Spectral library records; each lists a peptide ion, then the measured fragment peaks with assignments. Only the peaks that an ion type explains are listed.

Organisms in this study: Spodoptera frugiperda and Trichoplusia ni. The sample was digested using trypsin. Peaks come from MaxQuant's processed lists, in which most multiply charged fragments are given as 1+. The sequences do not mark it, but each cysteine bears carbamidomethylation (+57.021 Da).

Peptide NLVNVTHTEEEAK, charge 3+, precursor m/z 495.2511
129.103 ... 0.117 = y_1-H2O
130.087 ... 0.074 = y_1-NH3
147.113 ... 0.152 = y_1
186.124 ... 0.150 = int VN-CO
200.140 ... 0.954 = a_2
214.119 ... 0.327 = int VN
218.150 ... 0.299 = y_2
228.135 ... 0.220 = b_2
239.114 ... 0.069 = int TH
327.203 ... 0.085 = b_3
476.236 ... 0.073 = y_4
570.270 ... 0.083 = y_10-H2O++
605.279 ... 0.107 = y_5
706.326 ... 0.400 = y_6
825.371 ... 0.103 = y_7-H2O
843.386 ... 0.623 = y_7
926.424 ... 0.190 = y_8-H2O
944.433 ... 1.000 = y_8
1025.494 ... 0.072 = y_9-H2O
1043.502 ... 0.363 = y_9
1140.523 ... 0.163 = y_10-NH3
1157.545 ... 0.648 = y_10
1238.596 ... 0.139 = y_11-H2O
1256.614 ... 0.642 = y_11
1266.598 ... 0.283 = b_11
Reliability: 99%

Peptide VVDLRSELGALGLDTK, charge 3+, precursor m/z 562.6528
171.149 ... 0.297 = a_2
199.144 ... 0.050 = b_2
248.162 ... 0.190 = y_2
476.267 ... 0.067 = y_4
533.294 ... 0.163 = y_5
646.379 ... 0.064 = y_6
686.893 ... 0.217 = y_13++
793.940 ... 0.089 = y_15++
969.540 ... 0.088 = b_9
1040.564 ... 0.080 = b_10
1487.806 ... 1.000 = y_14
Reliability: 99%

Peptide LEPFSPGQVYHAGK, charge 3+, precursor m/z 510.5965
120.081 ... 0.096 = Imm-F
129.102 ... 0.035 = y_1-H2O
136.076 ... 0.039 = Imm-Y
204.135 ... 0.040 = y_2
207.113 ... 0.039 = int FS-CO
215.139 ... 0.467 = a_2
217.134 ... 0.313 = int PF-CO
235.108 ... 0.055 = int FS
243.134 ... 0.222 = b_2
245.129 ... 0.259 = int PF
275.171 ... 0.079 = y_3
283.140 ... 0.049 = int PGQ
332.161 ... 0.256 = int PFS
412.232 ... 0.119 = y_4
575.294 ... 0.211 = y_5
614.296 ... 0.063 = int PFSPGQ
644.324 ... 0.132 = y_12++
674.365 ... 0.135 = y_6
682.332 ... 0.028 = int PGQVYH
859.440 ... 0.099 = y_8
939.479 ... 0.084 = y_9-NH3
956.496 ... 1.000 = y_9
1025.523 ... 0.031 = y_10-H2O
1043.528 ... 0.613 = y_10
1190.600 ... 0.091 = y_11
1269.640 ... 0.024 = y_12-H2O
1287.653 ... 0.290 = y_12
Reliability: 99%

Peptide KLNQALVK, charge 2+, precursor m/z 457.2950
129.103 ... 0.708 = y_1-H2O
130.087 ... 0.251 = y_1-NH3
147.113 ... 0.509 = y_1
246.182 ... 0.208 = y_2
278.167 ... 0.060 = b_5++
314.146 ... 0.197 = int NQA
359.268 ... 0.061 = y_3
427.231 ... 0.329 = int LNQA
430.298 ... 0.090 = y_4
484.290 ... 0.065 = b_4
538.301 ... 0.151 = b_5-NH3
555.329 ... 0.202 = b_5
558.365 ... 0.057 = y_5
640.417 ... 0.059 = a_6
651.382 ... 0.217 = b_6-NH3
668.411 ... 0.395 = b_6
672.405 ... 0.607 = y_6
767.478 ... 0.189 = b_7
785.490 ... 0.678 = y_7
913.587 ... 1.000 = prec
Reliability: 99%

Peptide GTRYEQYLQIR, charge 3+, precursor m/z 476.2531
136.076 ... 0.572 = Imm-Y
175.119 ... 0.178 = y_1
288.203 ... 0.140 = y_2
315.174 ... 0.057 = b_3
399.237 ... 0.163 = y_3-NH3
416.262 ... 0.793 = y_3
529.345 ... 1.000 = y_4
589.274 ... 0.066 = b_5-H2O
607.284 ... 0.323 = b_5
692.408 ... 0.521 = y_5
735.341 ... 0.623 = b_6
803.435 ... 0.066 = y_6-NH3
870.409 ... 0.119 = a_7
898.407 ... 0.208 = b_7
1251.650 ... 0.096 = y_9-NH3
Reliability: 99%